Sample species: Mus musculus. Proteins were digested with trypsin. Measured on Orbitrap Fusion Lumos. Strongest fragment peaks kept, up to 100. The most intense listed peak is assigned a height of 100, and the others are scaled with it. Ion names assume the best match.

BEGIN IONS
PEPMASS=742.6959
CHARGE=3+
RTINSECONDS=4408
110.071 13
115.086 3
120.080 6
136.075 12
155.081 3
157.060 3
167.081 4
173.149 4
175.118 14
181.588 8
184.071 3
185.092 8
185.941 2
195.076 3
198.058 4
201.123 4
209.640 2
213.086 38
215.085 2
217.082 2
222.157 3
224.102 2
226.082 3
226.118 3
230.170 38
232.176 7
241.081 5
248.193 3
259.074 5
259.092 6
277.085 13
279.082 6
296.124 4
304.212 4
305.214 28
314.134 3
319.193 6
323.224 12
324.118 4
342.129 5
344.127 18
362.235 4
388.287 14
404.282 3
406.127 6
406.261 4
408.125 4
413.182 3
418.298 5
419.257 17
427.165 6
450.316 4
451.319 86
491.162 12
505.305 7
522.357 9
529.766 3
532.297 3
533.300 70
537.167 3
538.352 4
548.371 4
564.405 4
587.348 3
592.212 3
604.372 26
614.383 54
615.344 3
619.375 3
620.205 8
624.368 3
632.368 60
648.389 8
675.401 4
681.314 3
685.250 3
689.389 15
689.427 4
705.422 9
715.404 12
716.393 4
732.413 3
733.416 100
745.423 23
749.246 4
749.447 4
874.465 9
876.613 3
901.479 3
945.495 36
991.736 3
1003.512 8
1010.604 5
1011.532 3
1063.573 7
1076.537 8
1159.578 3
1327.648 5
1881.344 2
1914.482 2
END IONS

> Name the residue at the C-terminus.
The residue is lysine (K).

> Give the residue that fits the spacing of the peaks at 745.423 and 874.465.
Difference 129.042, in line with glutamate (E) (residue mass 129.043).

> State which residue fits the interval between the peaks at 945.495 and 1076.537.
Observed difference: 131.042. Matching residue: methionine (M). Residue mass: 131.040.

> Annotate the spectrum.
| m/z | ion |
|---|---|
| 136.075 | immonium Y |
| 185.092 | internal PD-CO |
| 201.123 | internal VT |
| 213.086 | internal PD |
| 241.081 | internal EE-H2O |
| 259.074 | internal M[+15.9949]E-H2O |
| 259.092 | internal EE |
| 277.085 | internal M[+15.9949]E |
| 279.082 | internal MM[+15.9949] |
| 296.124 | internal TPD-H2O |
| 305.214 | tag ion |
| 314.134 | internal TPD |
| 344.127 | internal PDM |
| 406.127 | internal M[+15.9949]EE |
| 408.125 | internal MM[+15.9949]E |
| 419.257 | b(1) |
| 451.319 | y(1) |
| 491.162 | internal PDMM[+15.9949] |
| 505.305 | a(2) |
| 533.300 | b(2) |
| 537.167 | internal MM[+15.9949]EE |
| 604.372 | a(3) |
| 614.383 | y(2) |
| 615.344 | b(3)-NH3 |
| 620.205 | internal PDMM[+15.9949]E |
| 632.368 | b(3) |
| 705.422 | a(4) |
| 715.404 | b(4)-H2O |
| 716.393 | b(4)-NH3 |
| 733.416 | b(4) |
| 745.423 | y(3) |
| 749.246 | internal PDMM[+15.9949]EE |
| 874.465 | y(4) |
| 945.495 | b(6) |
| 1003.512 | y(5) |
| 1076.537 | b(7) |
| 1159.578 | b(8)-CH4SO |

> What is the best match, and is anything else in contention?
[+304.2071]-NNVTPDMM[+15.9949]EEMYK[+304.2071]
How sure: 95%

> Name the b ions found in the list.
b1, b2, b3, b4, b6 and b7.

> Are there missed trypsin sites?
Count: 0.

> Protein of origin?
Large ribosomal subunit protein uL18 (Rpl5, P47962), residues 229 to 241.

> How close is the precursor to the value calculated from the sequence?
The calculated m/z equals 742.6961; accordingly, the error equals -0.2 ppm.